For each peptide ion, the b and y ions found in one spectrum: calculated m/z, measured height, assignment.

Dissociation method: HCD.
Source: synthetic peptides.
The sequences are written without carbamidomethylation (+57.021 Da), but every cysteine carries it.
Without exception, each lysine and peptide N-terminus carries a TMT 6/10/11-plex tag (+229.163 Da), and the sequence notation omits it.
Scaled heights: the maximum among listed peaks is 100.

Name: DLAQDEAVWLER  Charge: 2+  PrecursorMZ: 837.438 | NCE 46
> 175.119:63 "y1"
> 304.162:9 "y2"
> 345.197:100 "b1"
> 417.246:7 "y3"
> 458.281:36 "b2"
> 529.318:36 "b3"
> 603.325:8 "y4"
> 657.377:16 "b4"
> 702.393:3 "y5"
> 772.404:49 "b5"
> 773.430:18 "y6"
> 901.446:32 "b6"
> 902.473:21 "y7"
> 972.484:20 "b7"
> 1017.500:2 "y8"
> 1071.552:4 "b8"
> 1216.596:2 "y10"
> 1329.680:4 "y11"

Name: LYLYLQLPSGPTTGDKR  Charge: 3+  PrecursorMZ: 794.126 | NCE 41
> 175.119:16 "y1"
> 266.692:14 "y2++"
> 343.254:58 "b1"
> 502.290:1 "y7++"
> 506.318:88 "b2"
> 530.801:2 "y8++"
> 532.377:49 "y2"
> 619.402:100 "b3"
> 622.843:5 "y10++"
> 647.404:1 "y3"
> 679.385:1 "y11++"
> 704.425:3 "y4"
> 782.465:75 "b4"
> 805.473:3 "y5"
> 895.549:18 "b5"
> 906.521:2 "y6"
> 1003.573:4 "y7"
> 1023.608:8 "b6"
> 1060.595:3 "y8"
> 1147.627:4 "y9"
> 1244.680:14 "y10"
> 1357.764:2 "y11"

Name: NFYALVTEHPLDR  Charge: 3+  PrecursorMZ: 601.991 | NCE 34
> 175.119:27 "y1"
> 250.645:3 "y4++"
> 290.146:3 "y2"
> 319.174:21 "y5++"
> 344.213:6 "b1"
> 383.696:3 "y6++"
> 403.230:4 "y3"
> 434.220:15 "y7++"
> 483.754:6 "y8++"
> 491.282:26 "b2"
> 500.283:99 "y4"
> 540.296:3 "y9++"
> 575.814:2 "y10++"
> 637.342:44 "y5"
> 652.845:7 "b9++"
> 654.345:32 "b3"
> 725.382:100 "b4"
> 766.384:20 "y6"
> 815.427:5 "b12++"
> 838.466:69 "b5"
> 867.432:57 "y7"
> 937.534:17 "b6"
> 966.500:17 "y8"
> 1038.582:6 "b7"
> 1079.584:5 "y9"
> 1150.621:5 "y10"
> 1167.625:9 "b8"

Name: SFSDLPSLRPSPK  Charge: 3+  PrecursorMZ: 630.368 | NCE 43
> 237.168:4 "y2++"
> 317.202:25 "b1"
> 329.210:1 "y4++"
> 376.276:15 "y1"
> 407.261:2 "y5++"
> 463.803:3 "y6++"
> 464.271:8 "b2"
> 473.328:60 "y2"
> 507.319:2 "y7++"
> 551.303:9 "b3"
> 555.845:11 "y8++"
> 560.361:11 "y3"
> 612.387:48 "y9++"
> 616.845:4 "b9++"
> 657.413:38 "y4"
> 666.330:100 "b4"
> 669.901:1 "y10++"
> 713.417:3 "y11++"
> 779.414:26 "b5"
> 786.951:4 "y12++"
> 876.466:1 "b6"
> 963.498:4 "b7"
> 1013.630:1 "y7"
> 1076.583:2 "b8"
> 1110.683:5 "y8"
> 1223.767:1 "y9"

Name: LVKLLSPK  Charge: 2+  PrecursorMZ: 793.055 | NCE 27
> 343.254:19 "b1"
> 376.276:14 "y1"
> 442.323:22 "b2"
> 473.328:100 "y2"
> 513.378:4 "b5++"
> 556.894:11 "b6++"
> 560.361:42 "y3"
> 572.397:8 "y6++"
> 621.931:30 "y7++"
> 673.445:21 "y4"
> 786.529:21 "y5"
> 799.581:25 "b3"
> 912.665:19 "b4"
> 1025.749:28 "b5"
> 1112.781:40 "b6"
> 1143.786:12 "y6"
> 1242.855:6 "y7"

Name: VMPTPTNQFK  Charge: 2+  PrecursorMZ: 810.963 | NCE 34
> 329.239:100 "b1"
> 376.276:27 "y1"
> 460.279:90 "b2"
> 482.277:11 "y6++"
> 523.344:19 "y2"
> 532.801:3 "y7++"
> 557.332:3 "b3"
> 581.327:3 "y8++"
> 646.847:6 "y9++"
> 651.403:9 "y3"
> 658.380:20 "b4"
> 765.446:9 "y4"
> 856.480:2 "b6"
> 866.493:2 "y5"
> 963.546:39 "y6"
> 970.523:3 "b7"
> 1064.594:5 "y7"
> 1098.582:4 "b8"
> 1161.646:42 "y8"
> 1245.650:2 "b9"
> 1292.687:17 "y9"

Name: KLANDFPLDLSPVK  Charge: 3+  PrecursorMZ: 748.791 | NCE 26
> 286.702:13 "y3++"
> 330.218:5 "y4++"
> 350.760:1 "b2++"
> 376.276:11 "y1"
> 386.278:3 "b3++"
> 443.300:2 "b4++"
> 475.344:4 "y2"
> 500.813:73 "b5++"
> 549.342:18 "y8++"
> 572.397:86 "y3"
> 574.347:56 "b6++"
> 587.428:2 "b1"
> 622.874:18 "b7++"
> 659.429:49 "y4"
> 679.416:28 "b8++"
> 736.929:100 "b9++"
> 772.513:27 "y5"
> 793.471:64 "b10++"
> 836.987:88 "b11++"
> 885.514:1 "b12++"
> 887.540:17 "y6"
> 935.048:4 "b13++"
> 1000.619:13 "b5"
> 1097.677:20 "y8"
> 1147.688:17 "b6"
> 1244.745:13 "y9"
> 1359.772:1 "y10"
> 1472.851:1 "b9"
> 1473.815:1 "y11"
> 1585.935:1 "b10"
> 1672.967:2 "b11"